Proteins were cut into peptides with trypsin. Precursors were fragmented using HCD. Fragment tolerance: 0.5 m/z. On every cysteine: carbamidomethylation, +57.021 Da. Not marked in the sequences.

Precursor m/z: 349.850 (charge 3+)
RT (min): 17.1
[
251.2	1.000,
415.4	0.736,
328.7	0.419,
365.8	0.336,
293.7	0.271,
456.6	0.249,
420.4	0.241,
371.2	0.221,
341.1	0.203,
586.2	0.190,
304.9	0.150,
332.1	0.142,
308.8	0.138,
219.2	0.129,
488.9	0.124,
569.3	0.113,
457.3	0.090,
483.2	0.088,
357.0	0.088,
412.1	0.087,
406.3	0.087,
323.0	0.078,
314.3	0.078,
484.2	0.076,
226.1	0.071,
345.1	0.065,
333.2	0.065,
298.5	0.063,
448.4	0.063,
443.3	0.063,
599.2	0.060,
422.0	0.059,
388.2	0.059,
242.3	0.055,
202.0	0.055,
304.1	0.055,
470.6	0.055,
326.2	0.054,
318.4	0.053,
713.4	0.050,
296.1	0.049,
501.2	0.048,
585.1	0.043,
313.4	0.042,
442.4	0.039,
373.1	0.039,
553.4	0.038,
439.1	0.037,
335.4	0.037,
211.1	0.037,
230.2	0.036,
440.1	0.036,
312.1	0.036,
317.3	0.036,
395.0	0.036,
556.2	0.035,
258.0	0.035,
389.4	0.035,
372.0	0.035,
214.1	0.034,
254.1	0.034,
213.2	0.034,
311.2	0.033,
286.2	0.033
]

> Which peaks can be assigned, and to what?
y4^2 at 251.2, y7^2 at 415.4, y6^2 at 365.8, y3-17 at 371.2, y5^2 at 308.8, b2 at 219.2, y8^2 at 488.9, y7-18^2 at 406.3, y3 at 388.2, y3-17 isotope at 372.0

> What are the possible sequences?
AM[Oxidation]VNDIGRR - secure

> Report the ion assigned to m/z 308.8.
The ion at m/z 308.8 is y5^2, corresponding to the last 5 residues (DIGRR), charge 2+.

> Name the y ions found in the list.
y3, y4, y5, y6, y7 and y8.